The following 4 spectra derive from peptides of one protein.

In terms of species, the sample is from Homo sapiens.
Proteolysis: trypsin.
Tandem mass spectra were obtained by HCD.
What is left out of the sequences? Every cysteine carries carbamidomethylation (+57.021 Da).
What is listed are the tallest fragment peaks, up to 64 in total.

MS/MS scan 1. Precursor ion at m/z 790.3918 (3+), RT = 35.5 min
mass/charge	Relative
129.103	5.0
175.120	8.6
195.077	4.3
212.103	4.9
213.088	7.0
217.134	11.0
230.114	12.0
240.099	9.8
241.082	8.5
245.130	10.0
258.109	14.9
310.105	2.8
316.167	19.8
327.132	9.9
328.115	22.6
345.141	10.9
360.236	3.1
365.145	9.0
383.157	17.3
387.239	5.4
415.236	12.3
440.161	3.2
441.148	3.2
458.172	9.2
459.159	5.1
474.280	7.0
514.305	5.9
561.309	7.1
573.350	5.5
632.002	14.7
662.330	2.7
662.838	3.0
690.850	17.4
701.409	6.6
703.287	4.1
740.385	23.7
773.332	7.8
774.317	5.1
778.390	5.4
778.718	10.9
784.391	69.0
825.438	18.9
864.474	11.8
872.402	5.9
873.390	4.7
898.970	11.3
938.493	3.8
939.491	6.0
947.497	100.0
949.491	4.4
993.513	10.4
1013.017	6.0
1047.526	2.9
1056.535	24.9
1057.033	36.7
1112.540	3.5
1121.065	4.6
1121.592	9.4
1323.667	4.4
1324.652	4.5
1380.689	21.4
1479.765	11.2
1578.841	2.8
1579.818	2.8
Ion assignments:
175.12 → y1
360.24 → y3
474.28 → y4
573.35 → y5
701.41 → y6
864.47 → y7
993.51 → y8
561.31 → y9++
1323.67 → y11
1380.69 → y12
690.85 → y12++
1479.77 → y13
740.39 → y13++
1578.84 → y14
825.44 → y15++
898.97 → y16++
947.50 → y17++
1013.02 → y18++
1056.54 → y19++
1121.07 → y20++
258.11 → b2
345.14 → b3
938.49 → y17-H2O++
1047.53 → y19-H2O++
1112.54 → y20-NH3++
240.10 → b2-H2O
241.08 → b2-NH3
327.13 → b3-H2O
328.12 → b3-NH3
458.17 → b4-H2O
459.16 → b4-NH3
773.33 → b7-H2O
774.32 → b7-NH3
872.40 → b8-H2O
873.39 → b8-NH3
230.11 → a2
784.39 → precursor-H2O+++
217.13 → int PF-CO
245.13 → int PF
316.17 → int PFA
415.24 → int PFAV
514.31 → int PFAVV
1057.03 → y19++ isotope
Putative peptide: QESMPFAVVGSDKEYQVNGKR
Match confidence: 99%

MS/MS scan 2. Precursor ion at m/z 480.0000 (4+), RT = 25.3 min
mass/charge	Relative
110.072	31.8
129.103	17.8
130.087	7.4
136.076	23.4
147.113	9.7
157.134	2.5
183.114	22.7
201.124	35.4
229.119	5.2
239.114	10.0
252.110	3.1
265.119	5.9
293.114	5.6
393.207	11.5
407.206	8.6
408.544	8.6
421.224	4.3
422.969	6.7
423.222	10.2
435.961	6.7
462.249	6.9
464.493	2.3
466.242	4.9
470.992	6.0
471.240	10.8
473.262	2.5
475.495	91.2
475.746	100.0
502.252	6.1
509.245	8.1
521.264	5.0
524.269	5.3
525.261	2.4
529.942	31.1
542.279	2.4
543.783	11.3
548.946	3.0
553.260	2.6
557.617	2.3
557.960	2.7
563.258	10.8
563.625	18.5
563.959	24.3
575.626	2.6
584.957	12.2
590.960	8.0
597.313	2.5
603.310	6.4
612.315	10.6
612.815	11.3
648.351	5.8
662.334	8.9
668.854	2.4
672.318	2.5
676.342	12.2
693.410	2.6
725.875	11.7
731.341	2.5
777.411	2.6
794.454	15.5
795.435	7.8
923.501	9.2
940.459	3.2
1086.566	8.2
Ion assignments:
693.41 → y5
794.45 → y6
923.50 → y7
462.25 → y7++
1086.57 → y8
543.78 → y8++
612.32 → y9++
408.54 → y9+++
668.85 → y10++
725.88 → y11++
529.94 → y12+++
563.63 → y13+++
422.97 → y13++++
229.12 → b2
603.31 → y9-H2O++
563.26 → b5-H2O
676.34 → b6-H2O
407.21 → b7-H2O++
553.26 → b9-H2O++
201.12 → a2
475.50 → precursor-H2O++++
475.75 → precursor-NH3++++
239.11 → int TH
252.11 → int HN
265.12 → int TY
293.11 → int YE
502.25 → int HNIH
110.07 → immonium H
136.08 → immonium Y
423.22 → y13++++ isotope
563.96 → y13+++ isotope
612.82 → y9++ isotope
Putative peptide: EVTHNIHYETYRAKR
Match confidence: 99%

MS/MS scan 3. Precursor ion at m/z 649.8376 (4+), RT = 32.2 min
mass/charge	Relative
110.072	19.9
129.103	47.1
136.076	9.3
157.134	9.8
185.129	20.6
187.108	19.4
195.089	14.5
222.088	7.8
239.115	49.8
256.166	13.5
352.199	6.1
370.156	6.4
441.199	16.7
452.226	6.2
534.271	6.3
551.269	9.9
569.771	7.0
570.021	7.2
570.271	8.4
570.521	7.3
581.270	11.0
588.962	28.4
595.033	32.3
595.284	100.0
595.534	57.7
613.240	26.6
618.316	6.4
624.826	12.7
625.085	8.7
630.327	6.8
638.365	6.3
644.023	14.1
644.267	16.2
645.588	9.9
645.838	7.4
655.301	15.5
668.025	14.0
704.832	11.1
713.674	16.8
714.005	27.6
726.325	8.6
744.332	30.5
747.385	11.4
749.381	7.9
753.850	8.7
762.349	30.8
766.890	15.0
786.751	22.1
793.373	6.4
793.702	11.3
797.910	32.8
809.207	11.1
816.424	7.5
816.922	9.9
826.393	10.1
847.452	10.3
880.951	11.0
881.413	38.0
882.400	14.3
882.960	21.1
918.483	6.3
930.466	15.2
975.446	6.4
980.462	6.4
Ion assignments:
638.37 → y5
930.47 → y7
534.27 → y8++
766.89 → y12++
816.42 → y13++
880.95 → y14++
630.33 → y15+++
668.03 → y16+++
786.75 → y19+++
239.12 → b2
352.20 → b3
595.28 → b5
129.10 → y1-H2O
645.59 → precursor-NH3++++
452.23 → int VTHN
110.07 → immonium H
136.08 → immonium Y
645.84 → precursor-NH3++++ isotope
816.92 → y13++ isotope
Putative peptide: THLQDLKEVTHNIHYETYRAK
Match confidence: 99%

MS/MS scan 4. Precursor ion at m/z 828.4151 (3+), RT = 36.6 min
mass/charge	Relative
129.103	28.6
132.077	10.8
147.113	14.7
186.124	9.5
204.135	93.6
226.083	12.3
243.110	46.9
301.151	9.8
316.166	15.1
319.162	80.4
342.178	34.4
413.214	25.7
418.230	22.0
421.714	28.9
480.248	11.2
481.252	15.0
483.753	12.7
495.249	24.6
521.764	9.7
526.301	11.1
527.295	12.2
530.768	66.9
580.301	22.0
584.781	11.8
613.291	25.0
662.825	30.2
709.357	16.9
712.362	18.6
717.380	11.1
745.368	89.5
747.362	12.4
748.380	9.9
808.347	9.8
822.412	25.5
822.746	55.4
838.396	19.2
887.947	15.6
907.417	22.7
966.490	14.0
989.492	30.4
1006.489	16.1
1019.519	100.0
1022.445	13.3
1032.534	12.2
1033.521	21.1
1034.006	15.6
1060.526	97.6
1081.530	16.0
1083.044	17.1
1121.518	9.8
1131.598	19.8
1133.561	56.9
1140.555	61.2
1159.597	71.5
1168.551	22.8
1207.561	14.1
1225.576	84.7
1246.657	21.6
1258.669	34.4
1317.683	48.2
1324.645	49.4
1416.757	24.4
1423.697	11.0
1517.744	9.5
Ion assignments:
147.11 → y1
204.14 → y2
319.16 → y3
418.23 → y4
709.36 → y6
838.40 → y7
966.49 → y8
483.75 → y8++
1081.53 → y9
1168.55 → y10
584.78 → y10++
1225.58 → y11
613.29 → y11++
1324.65 → y12
662.83 → y12++
712.36 → y13++
527.30 → b4
745.37 → b6
421.71 → b7++
989.49 → b8
495.25 → b8++
1060.53 → b9
530.77 → b9++
1159.60 → b10
580.30 → b10++
1258.67 → b11
1517.74 → b14
887.95 → b16++
1083.04 → b19++
1140.56 → b20++
129.10 → y1-H2O
186.12 → y2-H2O
301.15 → y3-H2O
1207.56 → y11-H2O
521.76 → b9-H2O++
1032.53 → a9
1131.60 → a10
822.41 → precursor-H2O+++
822.75 → precursor-NH3+++
316.17 → int PFA
Putative peptide: IRQESMPFAVVGSDKEYQVN[+0.9840]GK
Match confidence: 99%

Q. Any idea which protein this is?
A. Neuronal-specific septin-3 (SEPTIN3, Q9UH03).

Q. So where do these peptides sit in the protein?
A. IRQESMPFAVVGSDKEYQVNGK (254-275), QESMPFAVVGSDKEYQVNGKR (256-276), THLQDLKEVTHNIHYETYRAK (307-327), EVTHNIHYETYRAKR (314-328).

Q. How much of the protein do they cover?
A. Of the 358 residues in the protein, the peptides cover 45, or 13%.